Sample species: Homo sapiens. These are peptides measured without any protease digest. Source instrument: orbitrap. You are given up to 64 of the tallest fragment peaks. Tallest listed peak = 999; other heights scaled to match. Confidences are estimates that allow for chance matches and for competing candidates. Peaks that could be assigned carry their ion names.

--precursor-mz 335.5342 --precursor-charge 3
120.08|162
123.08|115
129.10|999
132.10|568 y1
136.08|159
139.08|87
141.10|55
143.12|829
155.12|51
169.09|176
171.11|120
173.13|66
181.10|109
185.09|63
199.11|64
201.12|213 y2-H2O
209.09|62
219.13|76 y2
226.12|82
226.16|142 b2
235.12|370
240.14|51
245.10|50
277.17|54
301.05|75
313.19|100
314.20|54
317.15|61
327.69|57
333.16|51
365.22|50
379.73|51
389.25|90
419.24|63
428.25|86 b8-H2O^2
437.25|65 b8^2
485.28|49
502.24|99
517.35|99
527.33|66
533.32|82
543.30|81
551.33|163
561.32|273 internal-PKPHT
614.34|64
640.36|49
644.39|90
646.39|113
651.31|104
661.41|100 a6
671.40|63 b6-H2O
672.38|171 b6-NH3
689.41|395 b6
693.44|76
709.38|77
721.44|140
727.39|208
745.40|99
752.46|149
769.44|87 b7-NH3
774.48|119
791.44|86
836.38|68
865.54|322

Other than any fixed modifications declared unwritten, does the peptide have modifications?
No modification to report.

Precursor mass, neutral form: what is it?
With 1.00728 as the proton mass, (m/z − 1.00728) × 3 = 1003.581 Da.

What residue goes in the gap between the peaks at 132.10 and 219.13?
Gap: 87.03 | Match: serine (S) | Residue mass: 87.03

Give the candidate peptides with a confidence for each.
KPKPHTPSL [firm]